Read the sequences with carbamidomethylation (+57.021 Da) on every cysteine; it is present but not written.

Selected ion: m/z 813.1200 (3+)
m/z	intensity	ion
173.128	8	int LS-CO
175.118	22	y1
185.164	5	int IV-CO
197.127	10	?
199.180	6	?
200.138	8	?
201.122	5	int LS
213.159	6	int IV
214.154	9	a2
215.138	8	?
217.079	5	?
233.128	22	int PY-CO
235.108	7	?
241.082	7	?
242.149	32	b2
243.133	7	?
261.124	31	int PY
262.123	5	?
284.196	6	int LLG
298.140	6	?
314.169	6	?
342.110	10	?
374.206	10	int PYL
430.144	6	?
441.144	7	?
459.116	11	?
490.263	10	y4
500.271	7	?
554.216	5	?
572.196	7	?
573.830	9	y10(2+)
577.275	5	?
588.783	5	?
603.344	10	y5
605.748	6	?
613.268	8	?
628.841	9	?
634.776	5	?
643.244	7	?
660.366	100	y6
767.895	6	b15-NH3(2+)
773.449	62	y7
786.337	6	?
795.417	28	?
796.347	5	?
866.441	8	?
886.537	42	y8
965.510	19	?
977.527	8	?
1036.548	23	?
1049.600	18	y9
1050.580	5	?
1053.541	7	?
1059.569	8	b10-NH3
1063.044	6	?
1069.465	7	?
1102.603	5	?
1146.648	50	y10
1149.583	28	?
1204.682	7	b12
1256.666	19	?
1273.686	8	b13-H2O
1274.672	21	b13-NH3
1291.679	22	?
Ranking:
#1 QIVLSHLLGDAGSPYLIGLISDR | 90%
Modifications: none | Chemical formula: C110H181N29O33 | Calculated monoisotopic mass: 2436.3377 Da | Precursor mass error: +0.2 ppm | Matched intensity: 58% | From protein: Protein spinster homolog 1 (SPNS1, Q9H2V7) | Protein positions: 422-444 | Taxon: Homo sapiens

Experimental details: Sample: Homo sapiens. The study asks which proteins and pathways depend on ARID1A status in ovarian clear cell carcinoma cell lines. ARID1A wild-type OVCA429 cells with or without CRISPR knockout of ARID1A, and ARID1A-mutant OVISE cells with or without doxycycline-induced wild-type ARID1A expression, were compared by label-free proteomics in biological triplicates. Sample details: material: cultured cells; medium: RPMI 1640 with 10% fetal calf serum. Acquired with HCD fragmentation.